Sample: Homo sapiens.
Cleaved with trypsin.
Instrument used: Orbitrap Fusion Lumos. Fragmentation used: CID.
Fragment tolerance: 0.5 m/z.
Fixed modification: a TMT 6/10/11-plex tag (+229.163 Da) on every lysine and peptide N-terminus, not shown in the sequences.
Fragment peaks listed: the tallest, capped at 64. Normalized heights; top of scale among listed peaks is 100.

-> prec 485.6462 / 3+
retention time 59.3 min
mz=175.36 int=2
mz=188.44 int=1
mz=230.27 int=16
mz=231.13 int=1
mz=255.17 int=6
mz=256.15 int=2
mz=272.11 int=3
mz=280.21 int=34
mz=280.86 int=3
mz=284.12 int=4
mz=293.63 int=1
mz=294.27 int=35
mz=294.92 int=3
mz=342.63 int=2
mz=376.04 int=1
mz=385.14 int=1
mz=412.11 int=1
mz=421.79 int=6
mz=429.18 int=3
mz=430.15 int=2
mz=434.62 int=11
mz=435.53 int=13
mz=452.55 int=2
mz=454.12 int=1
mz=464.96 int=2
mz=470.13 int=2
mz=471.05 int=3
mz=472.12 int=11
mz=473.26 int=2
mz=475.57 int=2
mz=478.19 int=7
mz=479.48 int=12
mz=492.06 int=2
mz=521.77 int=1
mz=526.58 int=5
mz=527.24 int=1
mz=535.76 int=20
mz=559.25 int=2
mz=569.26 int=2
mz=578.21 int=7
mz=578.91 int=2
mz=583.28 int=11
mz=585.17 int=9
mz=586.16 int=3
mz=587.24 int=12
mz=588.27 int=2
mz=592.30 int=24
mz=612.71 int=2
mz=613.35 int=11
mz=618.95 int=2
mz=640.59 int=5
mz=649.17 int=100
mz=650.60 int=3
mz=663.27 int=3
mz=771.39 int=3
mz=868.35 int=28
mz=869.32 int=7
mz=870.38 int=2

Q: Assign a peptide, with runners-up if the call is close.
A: KPWISLPR
How sure: 0.99
Alternatives: none in contention

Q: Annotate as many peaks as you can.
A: [(272.11, "y2"), (294.27, "b1(2+)"), (434.62, "y7(2+)"), (435.53, "b3(2+)"), (472.12, "y4"), (473.26, "y4 iso1"), (479.48, "precursor-H2O(3+)"), (535.76, "b5(2+)"), (583.28, "b6-H2O(2+)"), (585.17, "y5"), (586.16, "y5 iso1"), (587.24, "b1"), (588.27, "b1 iso1"), (592.30, "b6(2+)"), (771.39, "y6"), (868.35, "y7"), (869.32, "y7 iso1")]

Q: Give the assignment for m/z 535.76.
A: Peak m/z 535.76 -> b5(2+): the first 5 residues (KPWIS), charge 2+.